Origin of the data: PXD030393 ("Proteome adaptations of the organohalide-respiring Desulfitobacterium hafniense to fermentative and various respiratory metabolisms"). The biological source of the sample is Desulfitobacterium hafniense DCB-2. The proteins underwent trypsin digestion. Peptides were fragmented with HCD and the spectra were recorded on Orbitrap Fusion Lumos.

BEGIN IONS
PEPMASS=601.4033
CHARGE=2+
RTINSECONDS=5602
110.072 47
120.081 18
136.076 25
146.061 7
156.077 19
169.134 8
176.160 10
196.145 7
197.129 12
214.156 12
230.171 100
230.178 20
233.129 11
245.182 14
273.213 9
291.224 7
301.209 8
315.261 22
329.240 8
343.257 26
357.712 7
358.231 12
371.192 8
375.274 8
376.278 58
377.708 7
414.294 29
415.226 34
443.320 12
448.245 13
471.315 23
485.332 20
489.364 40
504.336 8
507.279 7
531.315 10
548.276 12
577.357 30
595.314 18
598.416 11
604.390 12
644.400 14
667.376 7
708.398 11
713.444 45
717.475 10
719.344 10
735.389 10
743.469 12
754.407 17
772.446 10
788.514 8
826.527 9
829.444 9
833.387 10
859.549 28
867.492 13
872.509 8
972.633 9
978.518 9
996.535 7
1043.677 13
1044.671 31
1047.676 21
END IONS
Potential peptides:
1. [+229.1629]-LAALDLK[+229.1629] | low
2. [+229.1629]-IAALDIK[+229.1629] | very low
The sequence fits with Ile and with Leu.
Assigned peaks (best match):
376.278  y(1)
489.364  y(2)
604.390  y(3)
717.475  y(4)
788.514  y(5)
859.549  y(6)
343.257  b(1)
414.294  b(2)
485.332  b(3)
598.416  b(4)
713.444  b(5)
826.527  b(6)
315.261  a(1)
371.192  int(AALD)
230.171  cleaved tag